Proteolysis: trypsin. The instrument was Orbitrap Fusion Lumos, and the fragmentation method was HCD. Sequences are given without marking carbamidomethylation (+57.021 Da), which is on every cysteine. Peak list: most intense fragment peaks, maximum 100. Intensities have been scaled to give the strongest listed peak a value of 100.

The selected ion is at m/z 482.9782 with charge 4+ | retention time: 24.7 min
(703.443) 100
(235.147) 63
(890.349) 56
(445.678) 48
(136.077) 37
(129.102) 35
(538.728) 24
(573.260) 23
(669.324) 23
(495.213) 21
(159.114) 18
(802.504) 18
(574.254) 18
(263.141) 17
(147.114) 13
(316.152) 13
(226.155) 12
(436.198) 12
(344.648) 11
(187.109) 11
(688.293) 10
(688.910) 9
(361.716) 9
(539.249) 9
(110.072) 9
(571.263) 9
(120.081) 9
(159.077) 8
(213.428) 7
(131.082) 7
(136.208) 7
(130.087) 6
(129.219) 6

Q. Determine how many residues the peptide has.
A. Its length is 17 residues.

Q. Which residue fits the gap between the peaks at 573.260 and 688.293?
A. Subtraction gives 115.033, which matches the residue mass of aspartate (D) (115.027).

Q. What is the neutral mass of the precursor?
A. From (m/z − 1.00728) × 4 we get 1927.884 Da.

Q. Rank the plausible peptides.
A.
1. PKEGQEIASVSDDHTCR [very strong]

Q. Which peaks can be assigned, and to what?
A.
436.198: y3 +TCR
573.260: y4 +H
688.293: y5 +D
344.648: y5(2+)
890.349: y7 +SD
445.678: y7(2+)
495.213: y8(2+) +V
538.728: y9(2+) +S
226.155: b2 +PK
669.324: b6
110.072: H immonium

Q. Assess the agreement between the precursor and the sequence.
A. m/z (calc) = 482.9746; error = +7.4 ppm.

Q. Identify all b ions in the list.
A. b2 and b6.